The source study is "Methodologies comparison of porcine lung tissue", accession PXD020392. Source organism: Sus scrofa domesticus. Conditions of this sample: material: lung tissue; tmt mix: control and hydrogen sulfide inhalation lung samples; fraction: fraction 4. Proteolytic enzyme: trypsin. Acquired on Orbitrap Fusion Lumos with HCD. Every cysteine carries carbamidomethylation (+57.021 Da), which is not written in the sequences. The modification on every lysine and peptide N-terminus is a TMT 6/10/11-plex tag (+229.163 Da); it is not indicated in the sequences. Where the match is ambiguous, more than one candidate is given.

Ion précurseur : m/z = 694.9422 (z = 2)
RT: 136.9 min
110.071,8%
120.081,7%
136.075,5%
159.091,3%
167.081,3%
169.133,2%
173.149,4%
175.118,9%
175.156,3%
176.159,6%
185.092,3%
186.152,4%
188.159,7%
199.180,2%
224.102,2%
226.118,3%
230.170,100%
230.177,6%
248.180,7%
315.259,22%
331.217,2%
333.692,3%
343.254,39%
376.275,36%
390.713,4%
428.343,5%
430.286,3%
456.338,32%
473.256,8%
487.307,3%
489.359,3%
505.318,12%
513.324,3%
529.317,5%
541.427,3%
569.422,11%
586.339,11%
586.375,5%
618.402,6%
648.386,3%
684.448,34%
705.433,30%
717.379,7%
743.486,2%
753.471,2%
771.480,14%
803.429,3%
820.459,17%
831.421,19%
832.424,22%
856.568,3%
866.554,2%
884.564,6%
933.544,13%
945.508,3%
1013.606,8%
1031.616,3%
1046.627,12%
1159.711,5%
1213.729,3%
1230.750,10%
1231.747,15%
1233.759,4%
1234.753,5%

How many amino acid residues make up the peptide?
Length: 8 residues.

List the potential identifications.
LLIDSLEK
Probability correct: 99%
Lower-ranked matches: none

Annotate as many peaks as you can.
230.170 [intact tag] | 315.259 [a1] | 343.254 [b1] | 376.275 [y1] | 428.343 [a2] | 456.338 [b2] | 487.307 [y2-H2O] | 505.318 [y2] | 541.427 [a3] | 569.422 [b3] | 618.402 [y3] | 684.448 [b4] | 705.433 [y4] | 743.486 [a5] | 753.471 [b5-H2O] | 771.480 [b5] | 803.429 [y5-NH3] | 820.459 [y5] | 856.568 [a6] | 866.554 [b6-H2O] | 884.564 [b6] | 933.544 [y6] | 1013.606 [b7] | 1046.627 [y7]

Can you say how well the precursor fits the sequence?
With a calculated m/z of 694.9419, the error comes to +0.5 ppm.

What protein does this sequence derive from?
TBC1 domain family member 15 (TBC1D15, A0A8D2CI28), residues 172 to 179 (shared; other genes: 11).